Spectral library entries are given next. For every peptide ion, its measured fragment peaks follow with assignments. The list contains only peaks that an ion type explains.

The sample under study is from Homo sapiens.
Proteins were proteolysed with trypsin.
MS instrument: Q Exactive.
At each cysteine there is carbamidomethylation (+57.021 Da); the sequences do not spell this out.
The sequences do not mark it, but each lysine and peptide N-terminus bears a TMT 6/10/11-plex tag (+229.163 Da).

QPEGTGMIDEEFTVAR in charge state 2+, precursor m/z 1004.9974
120.080	13	imm(F)
158.092	9	y1-NH3
175.118	30	y1
199.107	7	internal-PE-CO
227.102	8	internal-PE
229.129	10	y2-NH3
230.169	100	intact tag
231.112	4	internal-FT-H2O
245.076	4	internal-DE
246.155	4	y2
249.122	4	internal-FT
284.123	5	internal-PEG
330.233	61	a1
358.228	67	b1
374.119	4	internal-DEE
446.271	6	y4
573.235	6	internal-PEGTGM
584.323	6	b3
593.337	12	y5
722.382	11	y6
799.413	8	b6
851.423	25	y7
930.453	9	b7
966.446	4	y8
1158.568	5	b9
1651.754	6	y15
1652.760	11	y15 M+1
Match probability: 99%

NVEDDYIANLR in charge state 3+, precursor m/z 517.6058
136.075	100	imm(Y)
158.092	15	y1-NH3
175.119	38	y1
186.087	14	internal-AN
230.170	35	intact tag
271.176	13	y2-NH3
288.202	13	y2
299.171	7	internal-IAN
316.217	7	a1
344.212	45	b1
385.218	10	y3-NH3
402.245	13	y3
415.285	19	a2
443.281	30	b2
473.282	77	y4
572.322	22	b3
586.366	34	y5
687.348	22	b4
749.430	5	y6
802.375	80	b5
965.435	6	b6
Match probability: 99%

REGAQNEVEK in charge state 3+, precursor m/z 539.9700
230.170	93	intact tag
376.275	74	y1
386.218	22	b5 2+
443.239	30	b6 2+
487.306	29	y2-H2O
498.286	18	b2-NH3
499.248	10	b7-NH3 2+
505.317	100	y2
507.761	43	b7 2+
555.307	68	b3-NH3
604.385	49	y3
615.373	15	a4
626.344	56	b4-NH3
643.371	25	b4
715.416	12	y4-H2O
733.428	16	y4
743.432	10	a5
754.402	27	b5-NH3
771.429	16	b5
847.469	10	y5
868.447	14	b6-NH3
885.472	17	b6
986.518	29	a7
997.487	13	b7-NH3
1014.515	20	b7
Match probability: 99%